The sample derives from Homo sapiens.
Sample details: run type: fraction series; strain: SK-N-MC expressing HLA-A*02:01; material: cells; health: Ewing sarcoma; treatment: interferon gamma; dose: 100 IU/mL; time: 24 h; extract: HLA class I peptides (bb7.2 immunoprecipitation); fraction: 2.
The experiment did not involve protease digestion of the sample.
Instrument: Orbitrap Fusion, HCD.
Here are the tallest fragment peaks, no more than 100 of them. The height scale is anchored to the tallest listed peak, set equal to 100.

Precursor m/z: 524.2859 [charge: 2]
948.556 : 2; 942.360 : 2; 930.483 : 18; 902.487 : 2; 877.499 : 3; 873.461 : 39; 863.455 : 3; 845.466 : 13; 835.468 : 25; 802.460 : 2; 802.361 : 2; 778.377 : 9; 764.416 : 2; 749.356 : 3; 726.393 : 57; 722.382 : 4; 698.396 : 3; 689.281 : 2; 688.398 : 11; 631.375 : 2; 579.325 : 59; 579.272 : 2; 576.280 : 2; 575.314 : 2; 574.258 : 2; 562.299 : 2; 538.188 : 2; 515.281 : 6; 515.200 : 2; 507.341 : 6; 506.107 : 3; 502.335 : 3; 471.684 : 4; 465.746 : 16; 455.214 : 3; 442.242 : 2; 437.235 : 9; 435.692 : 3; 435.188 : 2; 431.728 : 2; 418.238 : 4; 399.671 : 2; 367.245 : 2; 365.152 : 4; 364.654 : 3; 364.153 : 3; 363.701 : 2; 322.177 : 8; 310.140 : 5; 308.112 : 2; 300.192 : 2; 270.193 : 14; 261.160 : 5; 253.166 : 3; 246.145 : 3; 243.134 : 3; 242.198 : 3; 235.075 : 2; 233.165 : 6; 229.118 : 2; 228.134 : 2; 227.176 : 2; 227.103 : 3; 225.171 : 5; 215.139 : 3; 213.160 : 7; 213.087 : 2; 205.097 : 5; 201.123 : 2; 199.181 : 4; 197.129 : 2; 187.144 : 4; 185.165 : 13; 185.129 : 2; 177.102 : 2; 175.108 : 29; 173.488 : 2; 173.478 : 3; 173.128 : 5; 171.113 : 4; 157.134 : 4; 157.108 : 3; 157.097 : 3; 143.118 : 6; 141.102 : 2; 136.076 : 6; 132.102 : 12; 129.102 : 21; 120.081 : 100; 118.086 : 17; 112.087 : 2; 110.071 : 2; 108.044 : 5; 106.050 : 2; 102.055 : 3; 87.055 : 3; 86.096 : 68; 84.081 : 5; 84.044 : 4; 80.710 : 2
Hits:
1. RLPPDFFGV, 99%
Modifications: none | Calculated mass: 1046.5549 Da | Precursor mass error: +2.2 ppm | Backbone bonds with an ion: 6 of 8 | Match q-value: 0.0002 | Protein: GATOR2 complex protein WDR24 (WDR24, Q96S15) | Neutral mass: 1046.557 Da | Order not fixed by the main ion series: R1-L2, P4-D5
Ions assigned:
| m/z | ion |
|---|---|
| 86.096 | imm. L/I |
| 112.087 | imm. R-NH3 |
| 118.086 | y1 |
| 120.081 | imm. F |
| 157.097 | y2-H2O |
| 175.108 | y2 |
| 177.102 | internal FG-CO |
| 205.097 | internal FG |
| 213.087 | internal PD |
| 242.198 | a2 |
| 253.166 | b2-NH3 |
| 270.193 | b2 |
| 310.140 | internal PPD |
| 322.177 | y3 |
| 363.701 | b6^2 |
| 367.245 | b3 |
| 437.235 | b7^2 |
| 465.746 | b8^2 |
| 515.281 | precursor-H2O^2 |
| 562.299 | b5-NH3 |
| 579.325 | b5 |
| 698.396 | a6 |
| 726.393 | b6 |
| 778.377 | y7 |
| 845.466 | a7 |
| 873.461 | b7 |
| 902.487 | a8 |
| 930.483 | b8 |
Further peaks fit a co-eluting peptide: VLFGEITRL/2 at m/z 524.31, with y1 132.102, b2 213.160, y4 502.335, y5 631.375, y6 688.398, y7 835.468, y8 948.556